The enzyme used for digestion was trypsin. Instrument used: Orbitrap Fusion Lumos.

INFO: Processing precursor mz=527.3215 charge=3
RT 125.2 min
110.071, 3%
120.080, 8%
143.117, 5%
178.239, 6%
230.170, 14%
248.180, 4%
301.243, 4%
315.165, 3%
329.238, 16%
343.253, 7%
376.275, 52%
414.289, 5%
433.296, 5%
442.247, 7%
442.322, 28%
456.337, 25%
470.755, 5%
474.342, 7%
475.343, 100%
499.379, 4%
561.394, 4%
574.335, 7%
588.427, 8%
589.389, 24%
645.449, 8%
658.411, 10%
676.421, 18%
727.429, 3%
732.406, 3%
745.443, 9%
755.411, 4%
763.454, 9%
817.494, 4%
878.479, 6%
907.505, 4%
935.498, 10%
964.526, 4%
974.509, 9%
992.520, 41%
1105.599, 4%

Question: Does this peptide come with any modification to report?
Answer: Yes, a TMT 6/10/11-plex tag on the N-terminus, deamidation on N6 and a TMT 6/10/11-plex tag on K11.

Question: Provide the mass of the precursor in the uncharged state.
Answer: Neutral mass: 1578.943 Da; formula: (m/z − 1.00728) × 3.

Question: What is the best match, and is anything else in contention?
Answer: [+229.1629]-VLFSSN[+0.9840]GGIVK[+229.1629]
Certainty: very high, 99%

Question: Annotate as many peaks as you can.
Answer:
- y(1)+ +K[+229.1629], 376.275
- y(2)+ +V, 475.343
- y(3)+ +I, 588.427
- y(4)+ +G, 645.449
- y(6)+ +N[+0.9840]G, 817.494
- b(1)+ +[+229.1629]-V, 329.238
- b(2)+ +L, 442.322
- b(3)+ +F, 589.389
- b(4)+ +S, 676.421
- b(5)+ +S, 763.454
- b(6)+ +N[+0.9840], 878.479
- b(7)+ +G, 935.498
- b(8)+ +G, 992.520
- b(9)+ +I, 1105.599
- b(4)-H2O+, 658.411
- b(5)-H2O+, 745.443
- b(8)-H2O+, 974.509
- a(1)+, 301.243
- a(3)+, 561.394
- a(7)+, 907.505
- a(8)+, 964.526
- immonium F, 120.080
- tag ion, 230.170

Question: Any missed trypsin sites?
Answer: There are none.